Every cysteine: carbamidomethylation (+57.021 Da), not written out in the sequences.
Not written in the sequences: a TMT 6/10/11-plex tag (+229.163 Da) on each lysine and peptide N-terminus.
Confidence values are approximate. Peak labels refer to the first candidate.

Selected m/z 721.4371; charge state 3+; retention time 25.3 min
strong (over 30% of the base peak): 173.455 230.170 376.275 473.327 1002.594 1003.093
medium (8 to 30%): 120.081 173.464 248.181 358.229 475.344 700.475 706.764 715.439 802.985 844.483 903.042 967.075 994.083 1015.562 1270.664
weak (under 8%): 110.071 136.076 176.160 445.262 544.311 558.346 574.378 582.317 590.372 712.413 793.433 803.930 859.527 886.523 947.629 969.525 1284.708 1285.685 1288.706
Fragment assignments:
- 376.28: y1
- 475.34: y2
- 590.37: y3
- 947.63: y4
- 574.38: y6^2
- 802.99: y10^2
- 859.53: y11^2
- 903.04: y12^2
- 358.23: b1
- 445.26: b2
- 558.35: b3
- 886.52: b6
- 1015.56: b7
- 844.48: b11^2
- 715.44: precursor-H2O^3
- 230.17: whole tag
Call: QSINTIESLKDVK
Posterior probability: 99%
Other possibilities: none in contention
Modified residues: only the fixed ones; Elemental formula: C87[13C]12H171N20[15N]3O29; Mass error: -1.5 ppm; Share of listed intensity explained: 38%; Cleavages seen: 9 of 12; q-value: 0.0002; Taxon: Homo sapiens; Precursor neutral mass: 2161.289 Da; Order not shown by the fragments: N4-I6, S8-L9

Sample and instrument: Origin (species): Homo sapiens. Proteolysis was carried out with trypsin. Instrument used: Orbitrap Fusion. Fragmentation used: HCD.